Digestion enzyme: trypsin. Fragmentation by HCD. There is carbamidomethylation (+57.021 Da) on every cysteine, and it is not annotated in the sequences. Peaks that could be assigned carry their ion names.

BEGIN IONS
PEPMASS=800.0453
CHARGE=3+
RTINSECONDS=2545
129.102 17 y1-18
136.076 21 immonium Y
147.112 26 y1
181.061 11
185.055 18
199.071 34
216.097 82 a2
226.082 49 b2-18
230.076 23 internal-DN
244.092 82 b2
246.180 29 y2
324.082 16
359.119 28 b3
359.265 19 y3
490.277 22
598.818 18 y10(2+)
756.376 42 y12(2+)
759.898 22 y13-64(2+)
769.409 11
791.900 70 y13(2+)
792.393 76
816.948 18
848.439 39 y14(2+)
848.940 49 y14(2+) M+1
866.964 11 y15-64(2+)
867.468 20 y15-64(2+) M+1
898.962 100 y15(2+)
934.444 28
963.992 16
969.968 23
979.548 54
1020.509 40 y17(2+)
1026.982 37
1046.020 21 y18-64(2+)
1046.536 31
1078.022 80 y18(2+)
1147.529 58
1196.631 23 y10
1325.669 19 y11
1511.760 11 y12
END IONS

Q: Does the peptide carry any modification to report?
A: Yes; oxidation on M13.

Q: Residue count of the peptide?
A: A total of 20 residues.

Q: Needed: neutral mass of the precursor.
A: Take the m/z, subtract 1.00728, multiply what remains by 3, and you get 2397.114 Da.

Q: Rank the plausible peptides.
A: NEDNETLAWEGVM(ox)KENYLVK [high, 99%]

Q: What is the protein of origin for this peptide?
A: Transient receptor potential cation channel subfamily M member 8 (TRPM8, Q7Z2W7), residues 1047 to 1066.

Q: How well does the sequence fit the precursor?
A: The error is -0.7 ppm relative to the theoretical m/z of 800.0459.

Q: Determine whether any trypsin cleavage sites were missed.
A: Yes, 1: after K14.